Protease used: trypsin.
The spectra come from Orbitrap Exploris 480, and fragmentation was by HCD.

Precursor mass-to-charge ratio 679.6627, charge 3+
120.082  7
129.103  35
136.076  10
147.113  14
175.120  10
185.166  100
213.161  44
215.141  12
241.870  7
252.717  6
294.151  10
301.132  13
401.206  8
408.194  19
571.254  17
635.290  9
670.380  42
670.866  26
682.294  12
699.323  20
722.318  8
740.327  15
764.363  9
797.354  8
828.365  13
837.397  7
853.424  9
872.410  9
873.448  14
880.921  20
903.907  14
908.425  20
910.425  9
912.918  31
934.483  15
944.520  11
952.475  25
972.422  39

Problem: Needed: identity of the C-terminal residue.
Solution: Lysine, symbol K.

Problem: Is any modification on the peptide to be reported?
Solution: Yes. Present: oxidation on M17.

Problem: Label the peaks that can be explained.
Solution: 147.11 = y1 +K, 294.15 = y2 +M(+15.99), 408.19 = y3 +N, 571.25 = y4 +Y, 699.32 = y5 +Q, 828.37 = y6 +E, 972.42 = y8 +GS, 912.92 = y16^2+, 213.16 = b2 +VI, 952.48 = b9, 872.41 = b16^2+, 129.10 = y1-H2O, 682.29 = y5-NH3, 764.36 = y6-CH4SO, 635.29 = y11-H2O^2+, 880.92 = y16-CH4SO^2+, 903.91 = y16-H2O^2+, 934.48 = b9-H2O, 185.17 = a2, 136.08 = Imm-Y

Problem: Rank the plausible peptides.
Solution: VILEGHTDSIGSEQYNM(+15.99)K
Assignment confidence: high, 99%

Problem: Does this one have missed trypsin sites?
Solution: No.

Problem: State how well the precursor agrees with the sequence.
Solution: With a calculated m/z of 679.6580, the error comes to +7.0 ppm.

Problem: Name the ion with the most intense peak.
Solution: The ion a2 gives the peak at m/z 185.166; it corresponds to the first 2 residues (VI), charge 1+, minus CO.

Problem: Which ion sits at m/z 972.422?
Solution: The peak at m/z 972.422 is assigned to y8, which represents the last 8 residues (GSEQYNMK), charge 1+.